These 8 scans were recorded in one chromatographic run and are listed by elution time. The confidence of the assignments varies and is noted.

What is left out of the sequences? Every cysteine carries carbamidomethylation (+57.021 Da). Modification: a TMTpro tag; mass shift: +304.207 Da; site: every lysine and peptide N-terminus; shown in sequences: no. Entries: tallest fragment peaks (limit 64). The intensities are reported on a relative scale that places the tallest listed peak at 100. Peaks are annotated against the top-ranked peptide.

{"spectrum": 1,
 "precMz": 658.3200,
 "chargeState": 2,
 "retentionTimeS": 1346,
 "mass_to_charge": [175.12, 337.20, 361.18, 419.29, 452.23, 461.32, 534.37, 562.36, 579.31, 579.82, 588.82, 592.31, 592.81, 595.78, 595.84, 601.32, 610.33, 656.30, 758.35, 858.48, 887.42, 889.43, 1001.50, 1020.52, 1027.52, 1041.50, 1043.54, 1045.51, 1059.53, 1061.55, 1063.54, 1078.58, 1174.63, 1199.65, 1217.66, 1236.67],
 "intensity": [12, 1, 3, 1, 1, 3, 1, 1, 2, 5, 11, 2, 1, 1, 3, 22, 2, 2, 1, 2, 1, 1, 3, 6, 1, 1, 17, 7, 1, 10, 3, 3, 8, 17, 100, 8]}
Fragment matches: {"175.12": "y1+", "361.18": "y3+", "461.32": "b1+", "562.36": "b2+", "656.30": "y6-H3PO4+", "1043.54": "b7-H3PO4+", "534.37": "a2+"}
Best candidate: RTPS[Phospho]EADR
Estimated confidence: good
Next best: RT[Phospho]PSEADR - speculative
PTMs: phosphorylation on S4
Error: +0.0 ppm
Precursor neutral mass: 1314.625 Da
Order not shown by the fragments: P3-E5, A6-D7

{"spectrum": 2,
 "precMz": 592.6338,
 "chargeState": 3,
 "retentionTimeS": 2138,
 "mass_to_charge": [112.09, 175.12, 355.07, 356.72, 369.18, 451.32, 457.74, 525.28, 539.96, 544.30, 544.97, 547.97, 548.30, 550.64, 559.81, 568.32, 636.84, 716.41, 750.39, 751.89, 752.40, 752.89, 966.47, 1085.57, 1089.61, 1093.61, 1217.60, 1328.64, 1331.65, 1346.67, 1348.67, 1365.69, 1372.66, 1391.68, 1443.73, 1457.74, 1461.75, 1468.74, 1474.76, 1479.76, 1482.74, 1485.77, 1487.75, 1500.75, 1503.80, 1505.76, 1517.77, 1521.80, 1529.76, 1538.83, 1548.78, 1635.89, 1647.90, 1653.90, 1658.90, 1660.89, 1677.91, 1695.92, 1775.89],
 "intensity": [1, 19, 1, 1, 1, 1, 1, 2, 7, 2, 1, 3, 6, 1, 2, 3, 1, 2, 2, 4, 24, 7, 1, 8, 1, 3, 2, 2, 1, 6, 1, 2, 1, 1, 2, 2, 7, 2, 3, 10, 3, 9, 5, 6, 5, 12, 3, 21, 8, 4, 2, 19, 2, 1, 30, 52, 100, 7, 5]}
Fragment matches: {"175.12": "y1+", "457.74": "y8++", "525.28": "y5-H2O+", "1217.60": "y11-H3PO4+", "568.32": "b7-H3PO4++", "1468.74": "b10-H2O+", "1503.80": "b11-H3PO4+", "752.40": "b11-H3PO4++", "1775.89": "p+", "112.09": "R-NH3 immonium"}
Best candidate: RSFS[Phospho]SQRPGVDR
Estimated confidence: tentative
Next best: RS[Phospho]FSSQRPGVDR - tentative; RSFSS[Phospho]QRPGVDR - speculative
Precursor neutral mass: 1774.880 Da

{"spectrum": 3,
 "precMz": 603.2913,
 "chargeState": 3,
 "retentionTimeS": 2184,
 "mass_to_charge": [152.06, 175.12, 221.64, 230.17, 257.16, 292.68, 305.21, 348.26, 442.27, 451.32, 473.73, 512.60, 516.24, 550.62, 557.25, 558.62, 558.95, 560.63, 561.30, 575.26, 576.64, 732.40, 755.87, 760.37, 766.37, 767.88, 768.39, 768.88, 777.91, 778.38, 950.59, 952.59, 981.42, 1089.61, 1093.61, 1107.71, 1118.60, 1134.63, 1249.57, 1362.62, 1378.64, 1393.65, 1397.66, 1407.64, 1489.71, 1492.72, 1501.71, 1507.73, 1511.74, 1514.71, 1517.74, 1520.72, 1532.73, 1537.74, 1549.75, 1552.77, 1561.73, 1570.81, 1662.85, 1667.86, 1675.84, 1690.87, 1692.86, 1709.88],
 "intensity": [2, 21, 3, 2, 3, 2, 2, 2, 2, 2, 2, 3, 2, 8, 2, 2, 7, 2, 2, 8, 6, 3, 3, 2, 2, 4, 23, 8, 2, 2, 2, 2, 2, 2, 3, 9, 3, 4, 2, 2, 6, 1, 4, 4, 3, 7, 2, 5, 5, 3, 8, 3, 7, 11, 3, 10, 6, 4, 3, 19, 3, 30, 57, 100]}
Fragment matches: {"175.12": "y1+", "575.26": "y5+", "473.73": "y8++", "557.25": "y5-H2O+", "1249.57": "y11-H3PO4+", "1501.71": "b10-NH3+", "768.39": "b11-H3PO4++", "305.21": "intact tag"}
Best candidate: RSFS[Phospho]SQRPGMDR
Estimated confidence: tentative
Next best: RS[Phospho]FSSQRPGMDR - tentative; RSFSS[Phospho]QRPGMDR - speculative
Precursor neutral mass: 1806.852 Da

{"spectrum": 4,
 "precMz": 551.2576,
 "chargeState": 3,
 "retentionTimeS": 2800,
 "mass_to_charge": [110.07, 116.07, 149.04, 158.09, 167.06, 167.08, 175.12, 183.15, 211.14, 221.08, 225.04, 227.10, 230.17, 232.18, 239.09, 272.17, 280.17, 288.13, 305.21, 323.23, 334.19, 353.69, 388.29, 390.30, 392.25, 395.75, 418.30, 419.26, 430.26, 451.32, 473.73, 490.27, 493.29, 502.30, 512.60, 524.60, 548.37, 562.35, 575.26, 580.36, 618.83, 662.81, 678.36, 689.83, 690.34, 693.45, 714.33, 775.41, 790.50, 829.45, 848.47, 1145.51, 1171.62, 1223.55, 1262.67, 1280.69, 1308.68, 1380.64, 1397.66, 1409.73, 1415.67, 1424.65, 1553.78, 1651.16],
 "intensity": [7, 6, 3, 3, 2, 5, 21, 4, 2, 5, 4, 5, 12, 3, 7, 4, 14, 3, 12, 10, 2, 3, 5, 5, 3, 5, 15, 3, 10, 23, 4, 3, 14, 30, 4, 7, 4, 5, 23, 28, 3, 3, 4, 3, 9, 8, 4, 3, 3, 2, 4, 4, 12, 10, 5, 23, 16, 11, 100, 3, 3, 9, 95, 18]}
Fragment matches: {"175.12": "y1+", "575.26": "y5+", "288.13": "y5++", "473.73": "y8++", "392.25": "b1+", "158.09": "y1-NH3+", "714.33": "y6-NH3+", "490.27": "b6-H3PO4++", "690.34": "b10-H3PO4++", "305.21": "intact tag"}
Best candidate: SFS[Phospho]SQRPGMDR
Estimated confidence: fair
Next best: S[Phospho]FSSQRPGMDR - speculative
Precursor neutral mass: 1650.751 Da

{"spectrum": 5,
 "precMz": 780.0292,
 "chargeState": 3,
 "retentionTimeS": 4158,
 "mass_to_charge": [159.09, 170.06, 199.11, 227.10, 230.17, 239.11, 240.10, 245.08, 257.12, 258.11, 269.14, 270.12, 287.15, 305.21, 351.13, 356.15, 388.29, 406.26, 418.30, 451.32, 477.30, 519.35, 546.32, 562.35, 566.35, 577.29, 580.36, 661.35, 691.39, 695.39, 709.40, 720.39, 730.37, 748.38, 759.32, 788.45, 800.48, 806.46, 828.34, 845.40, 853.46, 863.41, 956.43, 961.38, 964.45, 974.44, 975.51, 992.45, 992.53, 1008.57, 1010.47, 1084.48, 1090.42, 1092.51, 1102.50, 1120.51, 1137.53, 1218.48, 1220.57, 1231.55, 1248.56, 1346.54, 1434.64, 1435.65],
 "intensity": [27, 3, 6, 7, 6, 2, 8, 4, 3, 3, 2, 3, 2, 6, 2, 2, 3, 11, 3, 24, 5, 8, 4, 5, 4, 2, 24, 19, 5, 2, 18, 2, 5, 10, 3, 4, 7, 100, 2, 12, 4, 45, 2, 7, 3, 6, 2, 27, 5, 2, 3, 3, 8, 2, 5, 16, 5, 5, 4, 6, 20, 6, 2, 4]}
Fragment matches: {"451.32": "y1+", "580.36": "y2+", "709.40": "y3+", "806.46": "y4+", "992.53": "y5+", "406.26": "b1+", "477.30": "b2+", "759.32": "b4+", "961.38": "b6+", "1090.42": "b7+", "1218.48": "b8+", "1346.54": "b9+", "562.35": "y2-H2O+", "691.39": "y3-H2O+", "788.45": "y4-H2O+", "975.51": "y5-NH3+", "546.32": "b3-H3PO4+", "661.35": "b4-H3PO4+", "748.38": "b5-H3PO4+", "828.34": "b5-H2O+", "863.41": "b6-H3PO4+", "992.45": "b7-H3PO4+", "1120.51": "b8-H3PO4+", "1248.56": "b9-H3PO4+", "1434.64": "b10-H3PO4+", "199.11": "internal PE-CO", "227.10": "internal PE", "240.10": "internal EQ-H2O", "245.08": "internal DE", "257.12": "internal QQ", "258.11": "internal EQ", "356.15": "internal PEE", "159.09": "W immonium", "305.21": "intact tag"}
Best candidate: TAS[Phospho]DSDEQQWPEEK
Estimated confidence: firm
PTMs: phosphorylation on S3
Error: -0.1 ppm
Precursor neutral mass: 2337.066 Da
Order not shown by the fragments: S3-D4, S5-D6

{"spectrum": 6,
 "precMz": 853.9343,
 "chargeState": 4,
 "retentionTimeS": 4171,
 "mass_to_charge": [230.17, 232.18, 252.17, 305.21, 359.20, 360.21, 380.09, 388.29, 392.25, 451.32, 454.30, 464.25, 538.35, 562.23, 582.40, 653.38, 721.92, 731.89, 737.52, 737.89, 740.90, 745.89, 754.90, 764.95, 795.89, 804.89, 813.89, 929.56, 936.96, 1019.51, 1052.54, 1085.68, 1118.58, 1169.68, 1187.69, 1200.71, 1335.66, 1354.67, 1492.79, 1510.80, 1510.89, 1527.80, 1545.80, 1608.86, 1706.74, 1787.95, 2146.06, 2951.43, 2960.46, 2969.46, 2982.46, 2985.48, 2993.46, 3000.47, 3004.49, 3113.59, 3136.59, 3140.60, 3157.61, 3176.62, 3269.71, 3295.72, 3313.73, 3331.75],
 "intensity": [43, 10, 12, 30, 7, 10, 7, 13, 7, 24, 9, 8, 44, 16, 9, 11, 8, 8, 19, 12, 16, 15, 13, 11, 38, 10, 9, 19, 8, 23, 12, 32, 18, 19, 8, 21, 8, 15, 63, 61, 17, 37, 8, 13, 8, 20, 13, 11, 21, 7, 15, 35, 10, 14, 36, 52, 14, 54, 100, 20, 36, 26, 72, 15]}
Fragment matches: {"451.32": "y1+", "538.35": "y2+", "653.38": "y3+", "1085.68": "y4+", "1200.71": "y5+", "721.92": "y7++", "1787.95": "y10+", "2146.06": "y13+", "737.52": "b1+", "454.30": "b3-H3PO4++", "1169.68": "b5-H3PO4+", "1527.80": "b8-H3PO4+", "936.96": "b11-H3PO4++", "305.21": "intact tag"}
Best candidate: KTS[Phospho]FDENDSEELEDKDSK
Estimated confidence: fair
Next best: KT[Phospho]SFDENDSEELEDKDSK - speculative
Precursor neutral mass: 3411.708 Da

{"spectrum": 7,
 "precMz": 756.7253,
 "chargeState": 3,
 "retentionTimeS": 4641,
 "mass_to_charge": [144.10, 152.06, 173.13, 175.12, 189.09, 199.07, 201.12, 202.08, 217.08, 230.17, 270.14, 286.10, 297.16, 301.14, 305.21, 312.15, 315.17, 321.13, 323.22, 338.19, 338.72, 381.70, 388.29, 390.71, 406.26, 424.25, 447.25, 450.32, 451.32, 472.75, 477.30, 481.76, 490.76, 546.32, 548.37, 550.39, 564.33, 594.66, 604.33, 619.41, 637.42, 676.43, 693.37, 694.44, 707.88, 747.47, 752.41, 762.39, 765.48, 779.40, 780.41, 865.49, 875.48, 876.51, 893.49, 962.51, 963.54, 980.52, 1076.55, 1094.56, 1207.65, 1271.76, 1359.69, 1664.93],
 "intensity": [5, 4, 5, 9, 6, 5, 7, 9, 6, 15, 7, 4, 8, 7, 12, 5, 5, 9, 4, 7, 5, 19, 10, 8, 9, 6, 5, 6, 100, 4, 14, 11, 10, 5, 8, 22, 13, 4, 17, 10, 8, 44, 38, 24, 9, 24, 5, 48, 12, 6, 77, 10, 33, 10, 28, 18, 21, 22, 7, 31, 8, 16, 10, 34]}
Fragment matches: {"451.32": "y1+", "550.39": "y2+", "637.42": "y3+", "694.44": "y4+", "765.48": "y5+", "406.26": "b1+", "477.30": "b2+", "564.33": "b3+", "693.37": "b4+", "780.41": "b5+", "893.49": "b6+", "980.52": "b7+", "1094.56": "b8+", "1207.65": "b9+", "619.41": "y3-H2O+", "676.43": "y4-H2O+", "338.72": "y4-H2O++", "747.47": "y5-H2O+", "876.51": "y6-H2O+", "963.54": "y7-H3PO4+", "779.40": "y12-H2O++", "546.32": "b3-H2O+", "762.39": "b5-H2O+", "875.48": "b6-H2O+", "962.51": "b7-H2O+", "1076.55": "b8-H2O+", "752.41": "a5+", "865.49": "a6+", "173.13": "internal SI-CO", "189.09": "internal SE-CO", "199.07": "internal SE-H2O", "201.12": "internal SI", "202.08": "internal SN", "217.08": "internal SE", "297.16": "internal ISN-H2O", "315.17": "internal ISN", "305.21": "intact tag"}
Best candidate: TASESISNLS[Phospho]EAGSVK
Estimated confidence: fair
Next best: TASESISNLSEAGS[Phospho]VK - speculative
Precursor neutral mass: 2267.154 Da

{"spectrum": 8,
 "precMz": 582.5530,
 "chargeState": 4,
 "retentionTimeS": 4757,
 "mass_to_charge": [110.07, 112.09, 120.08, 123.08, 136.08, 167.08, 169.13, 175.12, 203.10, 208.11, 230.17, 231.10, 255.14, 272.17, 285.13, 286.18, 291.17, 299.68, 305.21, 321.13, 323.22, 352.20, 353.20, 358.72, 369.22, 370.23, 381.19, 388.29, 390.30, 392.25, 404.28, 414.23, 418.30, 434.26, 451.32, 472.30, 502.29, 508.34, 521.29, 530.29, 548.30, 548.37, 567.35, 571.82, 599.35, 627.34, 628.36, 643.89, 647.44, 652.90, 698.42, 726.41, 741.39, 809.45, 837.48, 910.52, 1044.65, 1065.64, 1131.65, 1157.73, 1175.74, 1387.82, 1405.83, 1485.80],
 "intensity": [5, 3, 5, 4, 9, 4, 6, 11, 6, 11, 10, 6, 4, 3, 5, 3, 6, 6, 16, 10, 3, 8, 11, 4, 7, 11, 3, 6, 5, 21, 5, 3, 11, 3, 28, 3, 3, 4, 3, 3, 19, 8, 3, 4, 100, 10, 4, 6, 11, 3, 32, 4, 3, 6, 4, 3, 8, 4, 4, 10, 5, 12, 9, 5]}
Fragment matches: {"451.32": "y1+", "647.44": "y3+", "521.29": "y6++", "571.82": "y7++", "628.36": "y8++", "1485.80": "y10+", "392.25": "b1+", "472.30": "y6-H3PO4++", "1044.65": "y7-H3PO4+", "1157.73": "y8-H3PO4+", "643.89": "y9-H3PO4++", "1387.82": "y10-H3PO4+", "548.30": "b3-H3PO4+", "112.09": "R-NH3 immonium", "305.21": "intact tag"}
Best candidate: SSS[Phospho]PVTELTARS[Phospho]PVK
Estimated confidence: fair
Next best: SS[Phospho]SPVTELTARS[Phospho]PVK - speculative
Precursor neutral mass: 2326.183 Da

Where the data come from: Material from Mus musculus was analysed. Sample details: material: chondrocytes; extract: phosphopeptide enriched (Fe-NTA); fraction: 05. The digestion used trypsin. Acquisition instrument: Orbitrap Fusion Lumos.